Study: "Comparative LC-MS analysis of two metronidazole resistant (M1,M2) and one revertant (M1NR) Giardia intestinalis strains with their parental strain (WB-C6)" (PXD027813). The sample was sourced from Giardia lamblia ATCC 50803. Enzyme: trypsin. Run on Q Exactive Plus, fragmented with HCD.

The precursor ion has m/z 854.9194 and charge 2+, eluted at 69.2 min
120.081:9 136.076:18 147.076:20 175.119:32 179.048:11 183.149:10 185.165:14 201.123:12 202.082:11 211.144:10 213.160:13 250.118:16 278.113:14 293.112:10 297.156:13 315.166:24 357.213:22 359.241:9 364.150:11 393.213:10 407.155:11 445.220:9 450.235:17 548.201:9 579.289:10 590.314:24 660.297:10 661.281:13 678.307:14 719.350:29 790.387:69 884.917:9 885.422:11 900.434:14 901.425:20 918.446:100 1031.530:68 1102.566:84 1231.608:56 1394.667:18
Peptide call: LSNYEAIQAEC(+57.02)AALR (confidence 0.99)
PTMs: carbamidomethylation on C11 | Molecular formula: C72H117N21O25S | Precursor mass error: -0.5 ppm | Bonds covered: 10 of 14 | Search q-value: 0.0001
Marked peaks:
120.081 9 n/a
136.076 18 imm Y
147.076 20 n/a
175.119 32 y1
179.048 11 n/a
183.149 10 n/a
185.165 14 n/a
201.123 12 b2
202.082 11 int. SN
211.144 10 n/a
213.160 13 n/a
250.118 16 int. NY-28
278.113 14 int. NY
293.112 10 int. YE
297.156 13 b3-18
315.166 24 b3
357.213 22 n/a
359.241 9 y3
364.150 11 int. YEA
393.213 10 n/a
407.155 11 int. NYE
445.220 9 n/a
450.235 17 n/a
548.201 9 n/a
579.289 10 n/a
590.314 24 n/a
660.297 10 b6-18
661.281 13 b6-17
678.307 14 b6
719.350 29 y6
790.387 69 y7
884.917 9 n/a
885.422 11 n/a
900.434 14 y8-18
901.425 20 n/a
918.446 100 y8
1031.530 68 y9
1102.566 84 y10
1231.608 56 y11
1394.667 18 y12